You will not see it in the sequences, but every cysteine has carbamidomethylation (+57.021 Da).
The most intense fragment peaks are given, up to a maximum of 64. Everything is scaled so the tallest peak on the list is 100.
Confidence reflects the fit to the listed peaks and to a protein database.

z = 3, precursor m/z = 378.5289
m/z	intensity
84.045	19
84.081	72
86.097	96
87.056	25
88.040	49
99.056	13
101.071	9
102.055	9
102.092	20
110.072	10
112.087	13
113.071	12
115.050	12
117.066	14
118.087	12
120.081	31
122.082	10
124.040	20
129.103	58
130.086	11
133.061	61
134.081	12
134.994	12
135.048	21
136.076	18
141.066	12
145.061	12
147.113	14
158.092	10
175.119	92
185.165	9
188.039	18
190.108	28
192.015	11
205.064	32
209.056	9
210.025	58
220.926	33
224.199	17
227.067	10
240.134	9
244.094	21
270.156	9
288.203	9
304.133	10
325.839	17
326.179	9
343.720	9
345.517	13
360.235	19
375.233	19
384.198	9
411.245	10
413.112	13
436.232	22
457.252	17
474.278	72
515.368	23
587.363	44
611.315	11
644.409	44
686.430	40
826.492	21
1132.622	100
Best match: DQGM(ox)VINGKR [0.99]
Explained intensity: 41%
Backbone bonds with an ion: 6 of 9
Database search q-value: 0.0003
Source protein: Protein transport protein SEC61 (SEC61, P32915)
Residues: 397-406
Measured neutral mass: 1132.565 Da
Residues the ladder does not order: D1-Q2, G3-M4, G8-K9
Annotated peaks:
84.045	19	imm. Q-NH3
84.081	72	imm. K-NH3
86.097	96	imm. L/I
87.056	25	imm. N
88.040	49	a1
99.056	13	unknown
101.071	9	imm. Q
102.055	9	unknown
102.092	20	unknown
110.072	10	unknown
112.087	13	imm. R-NH3
113.071	12	unknown
115.050	12	unknown
117.066	14	unknown
118.087	12	unknown
120.081	31	unknown
122.082	10	unknown
124.040	20	unknown
129.103	58	unknown
130.086	11	unknown
133.061	61	unknown
134.081	12	unknown
134.994	12	unknown
135.048	21	unknown
136.076	18	unknown
141.066	12	unknown
145.061	12	unknown
147.113	14	unknown
158.092	10	y1-NH3
175.119	92	y1
185.165	9	unknown
188.039	18	unknown
190.108	28	unknown
192.015	11	unknown
205.064	32	unknown
209.056	9	unknown
210.025	58	unknown
220.926	33	unknown
224.199	17	unknown
227.067	10	b2-NH3
240.134	9	unknown
244.094	21	b2
270.156	9	unknown
288.203	9	unknown
304.133	10	internal-GM(ox)V
325.839	17	unknown
326.179	9	unknown
343.720	9	y6++
345.517	13	unknown
360.235	19	y3
375.233	19	unknown
384.198	9	unknown
411.245	10	unknown
413.112	13	unknown
436.232	22	unknown
457.252	17	y4-NH3
474.278	72	y4
515.368	23	unknown
587.363	44	y5
611.315	11	unknown
644.409	44	unknown
686.430	40	y6
826.492	21	y8-CH4SO
1132.622	100	unknown

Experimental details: The study's record names Chlamydomonas reinhardtii and Saccharomyces cerevisiae. Conditions of this sample: material: cell lysate; medium: full medium with 2% glucose; extract: GFP-Trap co-immunoprecipitation, on-bead tryptic digest. Digestion protease: trypsin. For these measurements the instrument was Q Exactive HF. Fragment peaks have been charge-reduced to 1+ wherever their charge could be determined.